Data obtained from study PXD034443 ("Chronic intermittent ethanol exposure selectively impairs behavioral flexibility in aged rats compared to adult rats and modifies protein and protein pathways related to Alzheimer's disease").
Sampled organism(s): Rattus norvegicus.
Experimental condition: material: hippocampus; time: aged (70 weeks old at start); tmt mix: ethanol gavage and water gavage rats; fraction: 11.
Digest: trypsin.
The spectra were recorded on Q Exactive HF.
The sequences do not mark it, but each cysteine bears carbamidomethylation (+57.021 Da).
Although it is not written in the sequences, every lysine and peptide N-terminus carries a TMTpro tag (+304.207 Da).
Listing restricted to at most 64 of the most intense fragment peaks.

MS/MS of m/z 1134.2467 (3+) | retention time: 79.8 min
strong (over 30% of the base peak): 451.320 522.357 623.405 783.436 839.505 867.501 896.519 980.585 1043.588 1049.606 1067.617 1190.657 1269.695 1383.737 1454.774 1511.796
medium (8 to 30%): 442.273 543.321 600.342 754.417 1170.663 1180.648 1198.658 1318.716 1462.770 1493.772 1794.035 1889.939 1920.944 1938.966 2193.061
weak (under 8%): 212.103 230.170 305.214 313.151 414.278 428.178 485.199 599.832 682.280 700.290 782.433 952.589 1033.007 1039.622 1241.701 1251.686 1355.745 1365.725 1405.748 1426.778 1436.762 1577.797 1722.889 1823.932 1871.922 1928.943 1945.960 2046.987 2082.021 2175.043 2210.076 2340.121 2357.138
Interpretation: HTGPGILSMANAGPNTN[+0.9840]GSQFFICTAK - 0.99
Modified residues: deamidation on N17
Error: -0.5 ppm
Matched intensity: 94%
Order taken from the database: P4-G5, P14-N15
Annotated peaks: 212.103 int PN | 305.214 cleaved tag | 313.151 int PNT | 414.278 a1 | 428.178 int PNTN[+0.9840] | 442.273 b1 | 451.320 y1 | 485.199 int PNTN[+0.9840]G | 522.357 y2 | 543.321 b2 | 599.832 b9 2+ | 600.342 b3 | 623.405 y3 | 754.417 b5 | 783.436 y4 | 839.505 a6 | 867.501 b6 | 896.519 y5 | 952.589 a7 | 980.585 b7 | 1033.007 b19-H2O 2+ | 1039.622 a8 | 1043.588 y6 | 1049.606 b8-H2O | 1067.617 b8 | 1170.663 a9 | 1180.648 b9-H2O | 1190.657 y7 | 1198.658 b9 | 1241.701 a10 | 1251.686 b10-H2O | 1269.695 b10 | 1318.716 y8 | 1355.745 a11 | 1365.725 b11-H2O | 1383.737 b11 | 1405.748 y9 | 1426.778 a12 | 1436.762 b12-H2O | 1454.774 b12 | 1462.770 y10 | 1493.772 b13-H2O | 1511.796 b13 | 1577.797 y11 | 1722.889 b15 | 1823.932 b16 | 1871.922 y14-H2O | 1889.939 y14 | 1920.944 b17-H2O | 1928.943 y15-H2O | 1938.966 b17 | 2193.061 b20-H2O | 2340.121 b21-H2O